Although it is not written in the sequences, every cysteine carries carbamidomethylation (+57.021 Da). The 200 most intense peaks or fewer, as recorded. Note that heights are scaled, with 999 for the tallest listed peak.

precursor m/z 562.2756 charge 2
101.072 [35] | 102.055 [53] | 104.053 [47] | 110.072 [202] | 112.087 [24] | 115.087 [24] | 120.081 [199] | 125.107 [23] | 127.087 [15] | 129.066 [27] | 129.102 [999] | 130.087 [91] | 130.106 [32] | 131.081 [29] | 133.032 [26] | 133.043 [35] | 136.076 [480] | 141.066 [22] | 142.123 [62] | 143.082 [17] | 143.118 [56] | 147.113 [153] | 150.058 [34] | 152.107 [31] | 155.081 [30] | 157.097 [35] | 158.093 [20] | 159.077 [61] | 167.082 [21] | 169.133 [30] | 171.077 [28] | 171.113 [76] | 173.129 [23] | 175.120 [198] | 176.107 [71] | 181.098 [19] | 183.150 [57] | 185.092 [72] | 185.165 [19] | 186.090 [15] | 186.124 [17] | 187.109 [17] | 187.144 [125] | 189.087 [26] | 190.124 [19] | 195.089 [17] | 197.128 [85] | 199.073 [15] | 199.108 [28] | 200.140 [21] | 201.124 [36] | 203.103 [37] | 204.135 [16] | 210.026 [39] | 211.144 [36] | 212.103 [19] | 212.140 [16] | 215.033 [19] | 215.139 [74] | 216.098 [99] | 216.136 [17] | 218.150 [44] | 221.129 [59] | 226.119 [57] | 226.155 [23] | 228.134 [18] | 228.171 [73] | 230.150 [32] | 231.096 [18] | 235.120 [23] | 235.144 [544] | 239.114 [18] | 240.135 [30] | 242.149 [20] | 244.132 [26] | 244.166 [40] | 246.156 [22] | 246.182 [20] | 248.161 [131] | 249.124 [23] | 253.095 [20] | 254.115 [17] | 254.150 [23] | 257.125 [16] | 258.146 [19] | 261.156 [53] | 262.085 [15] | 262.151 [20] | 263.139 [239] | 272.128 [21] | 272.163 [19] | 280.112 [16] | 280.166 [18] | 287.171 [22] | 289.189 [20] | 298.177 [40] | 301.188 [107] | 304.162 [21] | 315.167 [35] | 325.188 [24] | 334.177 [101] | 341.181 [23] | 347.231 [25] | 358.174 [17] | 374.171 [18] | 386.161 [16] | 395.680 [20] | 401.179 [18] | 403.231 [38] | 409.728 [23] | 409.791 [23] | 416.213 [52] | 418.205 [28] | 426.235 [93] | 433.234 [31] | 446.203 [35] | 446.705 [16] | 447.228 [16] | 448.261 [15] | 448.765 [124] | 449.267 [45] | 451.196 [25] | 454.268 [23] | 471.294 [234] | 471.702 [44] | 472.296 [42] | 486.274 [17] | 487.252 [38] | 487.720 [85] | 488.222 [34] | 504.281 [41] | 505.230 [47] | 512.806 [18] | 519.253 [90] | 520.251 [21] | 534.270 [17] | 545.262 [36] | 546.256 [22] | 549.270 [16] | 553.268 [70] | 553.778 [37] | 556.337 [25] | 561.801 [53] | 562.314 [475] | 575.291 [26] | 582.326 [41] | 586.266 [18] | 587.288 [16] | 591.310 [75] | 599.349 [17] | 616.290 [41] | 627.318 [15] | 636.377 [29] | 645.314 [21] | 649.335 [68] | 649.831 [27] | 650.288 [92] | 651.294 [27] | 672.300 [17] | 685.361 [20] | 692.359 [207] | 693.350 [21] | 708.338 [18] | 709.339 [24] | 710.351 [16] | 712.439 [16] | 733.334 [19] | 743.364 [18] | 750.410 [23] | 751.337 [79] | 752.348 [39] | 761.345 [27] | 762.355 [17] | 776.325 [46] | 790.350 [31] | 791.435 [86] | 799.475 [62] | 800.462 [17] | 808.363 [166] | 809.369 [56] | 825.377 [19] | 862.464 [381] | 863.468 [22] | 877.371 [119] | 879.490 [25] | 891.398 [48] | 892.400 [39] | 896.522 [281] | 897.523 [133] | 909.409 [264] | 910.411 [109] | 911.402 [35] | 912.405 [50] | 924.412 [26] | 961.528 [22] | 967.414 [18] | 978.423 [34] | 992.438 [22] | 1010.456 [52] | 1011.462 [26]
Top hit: LTTGTMTNER
Posterior probability: 0.99
Molecular formula: C44H78N14O18S
Monoisotopic mass: 1122.5339 Da
Mass error: +2.4 ppm
Matched intensity: 17%
Cleavages seen: 9 of 9
Protein: Regucalcin (DPMN_192708, A0A9D4BFX8)
Measured neutral mass: 1122.537 Da
Order not shown by the fragments: none
Identified fragments:
* 175.120 = y1
* 304.162 = y2
* 418.205 = y3
* 519.253 = y4
* 650.288 = y5
* 751.337 = y6
* 808.363 = y7
* 909.409 = y8
* 1010.456 = y9
* 215.139 = b2
* 158.093 = y1-NH3
* 401.179 = y3-NH3
* 733.334 = y6-H2O
* 790.350 = y7-H2O
* 395.680 = y7-H2O++
* 891.398 = y8-H2O
* 446.203 = y8-H2O++
* 992.438 = y9-H2O
* 197.128 = b2-H2O
* 298.177 = b3-H2O
* 587.288 = b6-H2O
* 187.144 = a2
* 553.268 = precursor-H2O++
* 102.055 = E immonium
* 104.053 = M immonium
* 112.087 = R-NH3 immonium
* 446.705 = y8-H2O++ iso1
* 520.251 = y4 iso1
* 651.294 = y5 iso1
* 809.369 = y7 iso1
* 892.400 = y8-H2O iso1
* 910.411 = y8 iso1
* 1011.462 = y9 iso1

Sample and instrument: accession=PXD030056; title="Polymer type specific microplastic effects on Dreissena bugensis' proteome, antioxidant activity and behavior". The biological source of the sample is Dreissena rostriformis bugensis. The sample: material: digestive gland. Protein cleavage by trypsin. Instrument used: Q Exactive HF-X.